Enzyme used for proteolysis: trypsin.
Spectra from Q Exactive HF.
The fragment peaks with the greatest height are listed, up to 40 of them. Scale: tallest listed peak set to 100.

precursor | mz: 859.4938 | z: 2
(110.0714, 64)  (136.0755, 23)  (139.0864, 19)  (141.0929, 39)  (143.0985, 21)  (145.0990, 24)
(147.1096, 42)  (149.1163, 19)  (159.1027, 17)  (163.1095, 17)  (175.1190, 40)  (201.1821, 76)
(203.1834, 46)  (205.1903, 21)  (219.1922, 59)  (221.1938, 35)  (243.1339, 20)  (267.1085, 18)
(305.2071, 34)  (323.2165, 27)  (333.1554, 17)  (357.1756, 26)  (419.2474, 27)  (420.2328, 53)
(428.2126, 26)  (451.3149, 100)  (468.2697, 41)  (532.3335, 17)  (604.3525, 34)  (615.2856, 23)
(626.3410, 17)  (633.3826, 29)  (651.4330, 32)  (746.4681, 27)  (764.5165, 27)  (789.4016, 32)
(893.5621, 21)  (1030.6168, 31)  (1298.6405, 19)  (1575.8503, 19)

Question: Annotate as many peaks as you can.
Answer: 451.31: y1+ +K(+304.21); 651.43: y3+ +SI; 764.52: y4+ +I; 893.56: y5+ +E; 1030.62: y6+ +H; 243.13: b2+ +LE; 357.18: b3+ +N; 428.21: b4+ +A; 333.16: int. NAF; 110.07: H immonium

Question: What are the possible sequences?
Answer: LENAFIHEISIK(+304.21)
Confidence in the match: near certain, 99%
Lower-ranked matches: n/a

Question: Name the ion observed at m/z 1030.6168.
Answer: m/z 1030.6168 is labelled y6+, which refers to the last 6 residues (HEISIK), charge 1+.

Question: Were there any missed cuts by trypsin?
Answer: No, none.

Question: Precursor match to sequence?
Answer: By calculation the m/z is 859.4931, which means an error of +0.8 ppm.